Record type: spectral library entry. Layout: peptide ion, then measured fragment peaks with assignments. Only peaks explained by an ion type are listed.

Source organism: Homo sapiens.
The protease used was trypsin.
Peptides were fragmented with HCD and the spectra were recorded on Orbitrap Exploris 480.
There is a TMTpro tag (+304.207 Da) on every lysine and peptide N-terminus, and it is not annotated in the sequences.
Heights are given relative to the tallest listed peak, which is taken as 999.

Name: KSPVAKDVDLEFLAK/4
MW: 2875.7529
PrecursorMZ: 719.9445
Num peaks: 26
120.081 305 Imm-F
305.215 406 tag ion
369.262 97 b1(2+)
412.778 93 b2(2+)
451.320 913 y1
510.839 130 b4(2+)
522.357 999 y2
546.358 123 b5(2+)
547.017 169 b7(3+)
618.381 374 b9(3+)
635.442 446 y3
656.076 130 b10(3+)
699.091 304 b11(3+)
737.518 153 b1
782.510 339 y4
820.023 60 b7(2+)
824.550 105 b2
893.541 51 y10(2+)
911.553 146 y5
927.069 119 b9(2+)
1020.671 60 b4
1024.635 152 y6
1048.133 108 b11(2+)
1139.662 83 y7
1238.730 57 y8
1353.760 51 y9
Conf.: 0.99